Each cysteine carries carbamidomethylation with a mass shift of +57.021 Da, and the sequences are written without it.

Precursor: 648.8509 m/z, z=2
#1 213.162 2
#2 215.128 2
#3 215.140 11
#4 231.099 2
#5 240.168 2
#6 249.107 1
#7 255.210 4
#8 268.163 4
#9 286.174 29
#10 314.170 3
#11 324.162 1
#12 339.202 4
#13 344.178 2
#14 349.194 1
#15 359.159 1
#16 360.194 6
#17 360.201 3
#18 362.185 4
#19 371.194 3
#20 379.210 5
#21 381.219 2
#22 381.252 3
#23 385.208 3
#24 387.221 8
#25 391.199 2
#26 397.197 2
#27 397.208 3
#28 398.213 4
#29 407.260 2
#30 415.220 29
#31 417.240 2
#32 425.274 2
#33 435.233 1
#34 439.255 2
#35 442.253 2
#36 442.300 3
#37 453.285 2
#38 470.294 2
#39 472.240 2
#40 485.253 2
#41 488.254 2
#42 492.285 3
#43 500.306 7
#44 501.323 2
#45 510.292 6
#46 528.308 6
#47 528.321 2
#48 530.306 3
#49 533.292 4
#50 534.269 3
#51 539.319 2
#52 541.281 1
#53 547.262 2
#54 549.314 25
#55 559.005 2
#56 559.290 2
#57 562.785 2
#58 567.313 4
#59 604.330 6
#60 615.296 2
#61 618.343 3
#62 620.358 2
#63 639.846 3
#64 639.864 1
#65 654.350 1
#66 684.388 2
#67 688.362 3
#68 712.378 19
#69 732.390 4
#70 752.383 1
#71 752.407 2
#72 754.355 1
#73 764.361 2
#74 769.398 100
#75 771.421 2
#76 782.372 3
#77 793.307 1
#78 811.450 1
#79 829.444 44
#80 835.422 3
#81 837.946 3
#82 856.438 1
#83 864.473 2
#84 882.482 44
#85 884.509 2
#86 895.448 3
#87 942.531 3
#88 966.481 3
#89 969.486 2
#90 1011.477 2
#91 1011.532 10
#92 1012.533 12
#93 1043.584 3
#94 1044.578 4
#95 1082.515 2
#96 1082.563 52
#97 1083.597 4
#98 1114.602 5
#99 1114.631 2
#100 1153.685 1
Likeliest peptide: TLAEIGYGLGFR
Posterior probability: 99%
Other possibilities: n/a
PTMs: none
Calculated monoisotopic mass: 1295.6874 Da
Precursor mass error: -0.1 ppm
Share of listed intensity explained: 63%
Backbone bonds with an ion: 8 of 11
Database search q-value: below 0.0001
Protein match: FeaR-family transcriptional regulator (CCNA_00750, A0A0H3C670)
Location: 282-293
Labelled peaks:
379.21,y3
492.29,y4
549.31,y5
712.38,y6
769.40,y7
385.21,y7^2+
882.48,y8
1011.53,y9
1082.56,y10
215.14,b2
286.17,b3
415.22,b4
528.31,b5
362.19,y3-NH3
752.38,y7-NH3
268.16,b3-H2O
397.21,b4-H2O
510.29,b5-H2O
567.31,b6-H2O
500.31,a5
639.85,p-H2O^2+
314.17,internal-LAE
371.19,internal-AEIG
391.20,internal-IGYG
1012.53,y9 isotope

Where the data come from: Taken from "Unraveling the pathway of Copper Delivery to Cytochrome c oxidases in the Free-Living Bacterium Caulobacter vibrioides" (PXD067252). The sample derives from Caulobacter vibrioides NA1000. Conditions of this sample: strain: NA1000; material: whole cells. Digestion: trypsin. Instrument of acquisition: timsTOF Pro.